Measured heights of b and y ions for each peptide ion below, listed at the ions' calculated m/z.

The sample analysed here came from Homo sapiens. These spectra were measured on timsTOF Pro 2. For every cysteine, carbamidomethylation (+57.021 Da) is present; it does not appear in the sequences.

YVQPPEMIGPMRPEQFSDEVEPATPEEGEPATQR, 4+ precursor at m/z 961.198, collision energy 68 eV
<pre>
productMz = 175.119 | abundance = 18 | assignment = y1
productMz = 263.139 | abundance = 8 | assignment = b2
productMz = 286.661 | abundance = 11 | assignment = y5^2
productMz = 303.178 | abundance = 12 | assignment = y2
productMz = 391.198 | abundance = 21 | assignment = b3
productMz = 404.225 | abundance = 10 | assignment = y3
productMz = 475.262 | abundance = 9 | assignment = y4
productMz = 488.250 | abundance = 11 | assignment = b4
productMz = 557.262 | abundance = 30 | assignment = y10^2
productMz = 572.315 | abundance = 100 | assignment = y5
productMz = 585.303 | abundance = 13 | assignment = b5
productMz = 607.786 | abundance = 22 | assignment = y11^2
productMz = 643.305 | abundance = 9 | assignment = y12^2
productMz = 691.831 | abundance = 14 | assignment = y13^2
productMz = 700.347 | abundance = 16 | assignment = b12^2
productMz = 701.358 | abundance = 10 | assignment = y6
productMz = 714.346 | abundance = 4 | assignment = b6
productMz = 756.352 | abundance = 13 | assignment = y14^2
productMz = 758.379 | abundance = 37 | assignment = y7
productMz = 845.386 | abundance = 16 | assignment = b7
productMz = 870.408 | abundance = 1 | assignment = y16^2
productMz = 877.424 | abundance = 8 | assignment = b15^2
productMz = 887.422 | abundance = 28 | assignment = y8
productMz = 950.958 | abundance = 8 | assignment = b16^2
productMz = 958.470 | abundance = 18 | assignment = b8
productMz = 971.437 | abundance = 14 | assignment = y18^2
productMz = 994.474 | abundance = 8 | assignment = b17^2
productMz = 1015.492 | abundance = 6 | assignment = b9
productMz = 1016.464 | abundance = 12 | assignment = y9
productMz = 1044.971 | abundance = 11 | assignment = y19^2
productMz = 1051.987 | abundance = 12 | assignment = b18^2
productMz = 1109.001 | abundance = 6 | assignment = y20^2
productMz = 1113.517 | abundance = 43 | assignment = y10
productMz = 1116.509 | abundance = 8 | assignment = b19^2
productMz = 1166.043 | abundance = 10 | assignment = b20^2
productMz = 1173.522 | abundance = 8 | assignment = y21^2
productMz = 1214.565 | abundance = 20 | assignment = y11
productMz = 1230.564 | abundance = 17 | assignment = b21^2
productMz = 1243.585 | abundance = 6 | assignment = b11
productMz = 1285.602 | abundance = 4 | assignment = y12
productMz = 1300.099 | abundance = 8 | assignment = y23^2
productMz = 1314.609 | abundance = 7 | assignment = b23^2
productMz = 1365.133 | abundance = 8 | assignment = b24^2
productMz = 1365.619 | abundance = 17 | assignment = y24^2
productMz = 1382.655 | abundance = 17 | assignment = y13
productMz = 1399.686 | abundance = 10 | assignment = b12
productMz = 1511.697 | abundance = 7 | assignment = y14
productMz = 1571.213 | abundance = 7 | assignment = b28^2
productMz = 1753.840 | abundance = 8 | assignment = b15
productMz = 1900.908 | abundance = 6 | assignment = b16
productMz = 1941.867 | abundance = 1 | assignment = y18
productMz = 1987.940 | abundance = 4 | assignment = b17
</pre>

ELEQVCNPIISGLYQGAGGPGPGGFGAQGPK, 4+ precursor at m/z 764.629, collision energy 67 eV
<pre>
productMz = 243.134 | abundance = 24 | assignment = b2
productMz = 244.166 | abundance = 49 | assignment = y2
productMz = 301.187 | abundance = 58 | assignment = y3
productMz = 372.177 | abundance = 5 | assignment = b3
productMz = 429.246 | abundance = 30 | assignment = y4
productMz = 458.238 | abundance = 34 | assignment = y10^2
productMz = 500.235 | abundance = 46 | assignment = b4
productMz = 500.283 | abundance = 32 | assignment = y5
productMz = 535.275 | abundance = 40 | assignment = y12^2
productMz = 557.304 | abundance = 100 | assignment = y6
productMz = 563.786 | abundance = 19 | assignment = y13^2
productMz = 592.296 | abundance = 28 | assignment = y14^2
productMz = 599.304 | abundance = 18 | assignment = b5
productMz = 704.373 | abundance = 37 | assignment = y7
productMz = 759.334 | abundance = 25 | assignment = b6
productMz = 761.394 | abundance = 25 | assignment = y8
productMz = 818.416 | abundance = 72 | assignment = y9
productMz = 858.429 | abundance = 37 | assignment = y19^2
productMz = 873.377 | abundance = 27 | assignment = b7
productMz = 915.468 | abundance = 85 | assignment = y10
productMz = 970.430 | abundance = 11 | assignment = b8
productMz = 972.490 | abundance = 30 | assignment = y11
productMz = 1069.542 | abundance = 19 | assignment = y12
productMz = 1083.514 | abundance = 52 | assignment = b9
productMz = 1126.564 | abundance = 40 | assignment = y13
productMz = 1183.585 | abundance = 28 | assignment = y14
productMz = 1254.623 | abundance = 26 | assignment = y15
productMz = 1283.630 | abundance = 11 | assignment = b11
productMz = 1311.644 | abundance = 35 | assignment = y16
productMz = 1340.651 | abundance = 12 | assignment = b12
productMz = 1342.666 | abundance = 22 | assignment = y28^2
productMz = 1439.703 | abundance = 5 | assignment = y17
productMz = 1602.766 | abundance = 22 | assignment = y18
</pre>

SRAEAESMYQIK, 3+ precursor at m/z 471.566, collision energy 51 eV
<pre>
productMz = 244.140 | abundance = 24 | assignment = b2
productMz = 315.178 | abundance = 48 | assignment = b3
productMz = 444.220 | abundance = 100 | assignment = b4
productMz = 485.239 | abundance = 51 | assignment = y8^2
productMz = 515.257 | abundance = 36 | assignment = b5
productMz = 551.319 | abundance = 23 | assignment = y4
productMz = 644.300 | abundance = 23 | assignment = b6
productMz = 731.332 | abundance = 59 | assignment = b7
</pre>

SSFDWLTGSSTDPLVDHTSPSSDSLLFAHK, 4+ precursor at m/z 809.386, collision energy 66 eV
<pre>
productMz = 175.071 | abundance = 18 | assignment = b2
productMz = 284.172 | abundance = 50 | assignment = y2
productMz = 355.209 | abundance = 36 | assignment = y3
productMz = 408.242 | abundance = 22 | assignment = y7^2
productMz = 437.167 | abundance = 55 | assignment = b4
productMz = 502.277 | abundance = 100 | assignment = y4
productMz = 601.314 | abundance = 66 | assignment = y11^2
productMz = 615.361 | abundance = 28 | assignment = y5
productMz = 623.246 | abundance = 41 | assignment = b5
productMz = 695.354 | abundance = 8 | assignment = y13^2
productMz = 728.445 | abundance = 12 | assignment = y6
productMz = 736.330 | abundance = 23 | assignment = b6
productMz = 815.477 | abundance = 28 | assignment = y7
productMz = 821.397 | abundance = 27 | assignment = y15^2
productMz = 837.378 | abundance = 28 | assignment = b7
productMz = 870.931 | abundance = 32 | assignment = y16^2
productMz = 894.399 | abundance = 39 | assignment = b8
productMz = 927.473 | abundance = 23 | assignment = y17^2
productMz = 930.504 | abundance = 13 | assignment = y8
productMz = 976.000 | abundance = 24 | assignment = y18^2
productMz = 981.431 | abundance = 25 | assignment = b9
productMz = 1017.536 | abundance = 31 | assignment = y9
productMz = 1033.513 | abundance = 13 | assignment = y19^2
productMz = 1084.037 | abundance = 33 | assignment = y20^2
productMz = 1104.568 | abundance = 4 | assignment = y10
productMz = 1127.553 | abundance = 25 | assignment = y21^2
productMz = 1171.069 | abundance = 27 | assignment = y22^2
productMz = 1199.580 | abundance = 25 | assignment = y23^2
productMz = 1201.621 | abundance = 19 | assignment = y11
productMz = 1250.104 | abundance = 21 | assignment = y24^2
productMz = 1288.653 | abundance = 19 | assignment = y12
productMz = 1389.701 | abundance = 17 | assignment = y13
productMz = 1526.760 | abundance = 5 | assignment = y14
productMz = 1641.787 | abundance = 21 | assignment = y15
productMz = 1740.855 | abundance = 25 | assignment = y16
</pre>

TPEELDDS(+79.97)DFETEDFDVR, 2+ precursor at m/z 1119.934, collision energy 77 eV
<pre>
productMz = 175.119 | abundance = 8 | assignment = y1
productMz = 199.108 | abundance = 20 | assignment = b2
productMz = 274.187 | abundance = 100 | assignment = y2
productMz = 328.150 | abundance = 28 | assignment = b3
productMz = 389.214 | abundance = 14 | assignment = y3
productMz = 457.193 | abundance = 40 | assignment = b4
productMz = 536.283 | abundance = 46 | assignment = y4
productMz = 570.277 | abundance = 13 | assignment = b5
productMz = 651.310 | abundance = 39 | assignment = y5
productMz = 685.304 | abundance = 19 | assignment = b6
productMz = 780.352 | abundance = 22 | assignment = y6
productMz = 800.331 | abundance = 13 | assignment = b7
productMz = 881.400 | abundance = 18 | assignment = y7
productMz = 967.329 | abundance = 6 | assignment = b8
productMz = 1010.443 | abundance = 18 | assignment = y8
productMz = 1082.356 | abundance = 11 | assignment = b9
productMz = 1157.511 | abundance = 10 | assignment = y9
productMz = 1229.425 | abundance = 6 | assignment = b10
productMz = 1272.538 | abundance = 9 | assignment = y10
productMz = 1358.467 | abundance = 6 | assignment = b11
productMz = 1439.536 | abundance = 5 | assignment = y11
productMz = 1459.515 | abundance = 6 | assignment = b12
productMz = 1554.563 | abundance = 3 | assignment = y12
productMz = 1588.557 | abundance = 3 | assignment = b13
productMz = 1669.590 | abundance = 3 | assignment = y13
productMz = 1703.584 | abundance = 3 | assignment = b14
productMz = 1782.674 | abundance = 5 | assignment = y14
productMz = 1850.653 | abundance = 6 | assignment = b15
productMz = 1911.717 | abundance = 1 | assignment = y15
productMz = 1965.680 | abundance = 3 | assignment = b16
</pre>

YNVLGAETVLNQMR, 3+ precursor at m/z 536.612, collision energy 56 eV
<pre>
productMz = 175.119 | abundance = 10 | assignment = y1
productMz = 278.114 | abundance = 27 | assignment = b2
productMz = 306.159 | abundance = 13 | assignment = y2
productMz = 331.176 | abundance = 9 | assignment = y5^2
productMz = 377.182 | abundance = 43 | assignment = b3
productMz = 434.218 | abundance = 21 | assignment = y3
productMz = 490.266 | abundance = 9 | assignment = b4
productMz = 547.287 | abundance = 7 | assignment = b5
productMz = 548.261 | abundance = 54 | assignment = y4
productMz = 618.325 | abundance = 9 | assignment = b6
productMz = 661.345 | abundance = 100 | assignment = y5
productMz = 747.367 | abundance = 8 | assignment = b7
productMz = 760.413 | abundance = 4 | assignment = y6
productMz = 848.415 | abundance = 5 | assignment = b8
productMz = 861.461 | abundance = 27 | assignment = y7
productMz = 990.504 | abundance = 10 | assignment = y8
productMz = 1118.562 | abundance = 4 | assignment = y10
</pre>

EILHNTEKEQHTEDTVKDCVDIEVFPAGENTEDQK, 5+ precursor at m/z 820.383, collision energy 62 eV
<pre>
productMz = 390.198 | abundance = 100 | assignment = y3
productMz = 519.241 | abundance = 48 | assignment = y4
productMz = 544.746 | abundance = 54 | assignment = y10^2
productMz = 620.289 | abundance = 51 | assignment = y5
productMz = 732.336 | abundance = 52 | assignment = y13^2
productMz = 734.332 | abundance = 13 | assignment = y6
productMz = 920.396 | abundance = 59 | assignment = y8
productMz = 991.433 | abundance = 82 | assignment = y9
productMz = 1088.485 | abundance = 14 | assignment = y10
</pre>

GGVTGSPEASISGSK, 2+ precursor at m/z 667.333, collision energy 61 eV
<pre>
productMz = 234.145 | abundance = 32 | assignment = y2
productMz = 291.166 | abundance = 31 | assignment = y3
productMz = 315.166 | abundance = 50 | assignment = b4
productMz = 372.188 | abundance = 39 | assignment = b5
productMz = 378.198 | abundance = 51 | assignment = y4
productMz = 459.220 | abundance = 38 | assignment = b6
productMz = 491.282 | abundance = 13 | assignment = y5
productMz = 556.273 | abundance = 15 | assignment = b7
productMz = 578.314 | abundance = 100 | assignment = y6
productMz = 649.352 | abundance = 56 | assignment = y7
productMz = 778.394 | abundance = 35 | assignment = y8
productMz = 875.447 | abundance = 45 | assignment = y9
productMz = 956.468 | abundance = 36 | assignment = b11
productMz = 962.479 | abundance = 22 | assignment = y10
productMz = 1019.500 | abundance = 29 | assignment = y11
productMz = 1120.548 | abundance = 12 | assignment = y12
</pre>

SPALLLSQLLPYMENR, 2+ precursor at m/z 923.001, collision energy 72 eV
<pre>
productMz = 256.129 | abundance = 35 | assignment = b3
productMz = 369.213 | abundance = 43 | assignment = b4
productMz = 482.297 | abundance = 100 | assignment = b5
productMz = 549.245 | abundance = 38 | assignment = y4
productMz = 595.381 | abundance = 31 | assignment = b6
productMz = 682.413 | abundance = 30 | assignment = b7
productMz = 809.361 | abundance = 63 | assignment = y6
productMz = 810.472 | abundance = 29 | assignment = b8
productMz = 922.445 | abundance = 9 | assignment = y7
productMz = 923.556 | abundance = 6 | assignment = b9
productMz = 1035.529 | abundance = 31 | assignment = y8
productMz = 1036.640 | abundance = 27 | assignment = b10
productMz = 1163.588 | abundance = 6 | assignment = y9
productMz = 1250.620 | abundance = 48 | assignment = y10
productMz = 1296.756 | abundance = 33 | assignment = b12
productMz = 1363.704 | abundance = 16 | assignment = y11
productMz = 1476.788 | abundance = 8 | assignment = y12
productMz = 1589.872 | abundance = 6 | assignment = y13
productMz = 1660.909 | abundance = 33 | assignment = y14
</pre>

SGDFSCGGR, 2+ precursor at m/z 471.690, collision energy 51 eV
<pre>
productMz = 175.119 | abundance = 90 | assignment = y1
productMz = 232.140 | abundance = 72 | assignment = y2
productMz = 260.088 | abundance = 68 | assignment = b3
productMz = 289.162 | abundance = 47 | assignment = y3
productMz = 449.193 | abundance = 100 | assignment = y4
productMz = 494.188 | abundance = 86 | assignment = b5
productMz = 536.225 | abundance = 65 | assignment = y5
productMz = 683.293 | abundance = 52 | assignment = y6
productMz = 798.320 | abundance = 73 | assignment = y7
productMz = 855.341 | abundance = 49 | assignment = y8
</pre>

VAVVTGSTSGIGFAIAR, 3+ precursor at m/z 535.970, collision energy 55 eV
<pre>
productMz = 175.119 | abundance = 61 | assignment = y1
productMz = 246.156 | abundance = 47 | assignment = y2
productMz = 270.181 | abundance = 55 | assignment = b3
productMz = 359.240 | abundance = 42 | assignment = y3
productMz = 430.277 | abundance = 48 | assignment = y4
productMz = 470.297 | abundance = 56 | assignment = b5
productMz = 577.346 | abundance = 55 | assignment = y5
productMz = 634.367 | abundance = 100 | assignment = y6
productMz = 747.451 | abundance = 32 | assignment = y7
productMz = 804.473 | abundance = 43 | assignment = y8
productMz = 891.505 | abundance = 49 | assignment = y9
productMz = 1136.606 | abundance = 8 | assignment = y12
</pre>

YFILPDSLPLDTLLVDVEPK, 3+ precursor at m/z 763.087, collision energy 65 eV
<pre>
productMz = 244.166 | abundance = 100 | assignment = y2
productMz = 311.139 | abundance = 41 | assignment = b2
productMz = 373.208 | abundance = 26 | assignment = y3
productMz = 424.223 | abundance = 38 | assignment = b3
productMz = 472.277 | abundance = 13 | assignment = y4
productMz = 537.307 | abundance = 38 | assignment = b4
productMz = 587.304 | abundance = 19 | assignment = y5
productMz = 669.879 | abundance = 41 | assignment = y12^2
productMz = 686.372 | abundance = 27 | assignment = y6
productMz = 799.456 | abundance = 24 | assignment = y7
productMz = 836.419 | abundance = 41 | assignment = b7
productMz = 949.503 | abundance = 25 | assignment = b8
productMz = 1013.588 | abundance = 35 | assignment = y9
productMz = 1128.615 | abundance = 27 | assignment = y10
productMz = 1338.751 | abundance = 24 | assignment = y12
productMz = 1653.895 | abundance = 33 | assignment = y15
</pre>